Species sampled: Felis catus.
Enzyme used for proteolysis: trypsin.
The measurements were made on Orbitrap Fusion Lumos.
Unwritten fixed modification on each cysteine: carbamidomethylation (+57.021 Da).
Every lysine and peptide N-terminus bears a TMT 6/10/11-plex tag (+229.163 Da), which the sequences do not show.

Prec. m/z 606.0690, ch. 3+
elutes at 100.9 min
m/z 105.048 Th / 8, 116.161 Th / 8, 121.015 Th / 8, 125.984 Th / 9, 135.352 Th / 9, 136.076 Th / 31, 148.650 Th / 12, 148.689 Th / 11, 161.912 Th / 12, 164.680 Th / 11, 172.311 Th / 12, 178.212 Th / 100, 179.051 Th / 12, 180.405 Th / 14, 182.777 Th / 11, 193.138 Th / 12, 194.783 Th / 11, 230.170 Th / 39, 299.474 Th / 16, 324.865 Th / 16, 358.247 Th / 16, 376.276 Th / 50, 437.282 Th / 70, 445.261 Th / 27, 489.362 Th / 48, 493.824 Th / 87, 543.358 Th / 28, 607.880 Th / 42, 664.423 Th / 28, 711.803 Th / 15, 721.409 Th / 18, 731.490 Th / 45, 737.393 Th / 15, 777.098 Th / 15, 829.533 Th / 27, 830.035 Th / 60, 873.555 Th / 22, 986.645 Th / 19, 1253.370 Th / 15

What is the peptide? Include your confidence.
KQSALVELLK (99%)

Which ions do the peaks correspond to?
376.276  y1 +K
489.362  y2 +L
731.490  y4 +EL
358.247  b2++ +KQ
873.555  b4 +SA
437.282  b4++
986.645  b5 +L
493.824  b5++
543.358  b6++ +V
607.880  b7++ +E
664.423  b8++ +L
230.170  cleaved tag

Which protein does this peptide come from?
Albumin (ALB, P49064), residues 549 to 558.

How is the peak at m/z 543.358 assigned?
The peak at m/z 543.358 belongs to b6++, i.e. the first 6 residues (KQSALV), charge 2+.

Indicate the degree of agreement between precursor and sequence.
m/z (calc) = 606.0673; error = +2.7 ppm.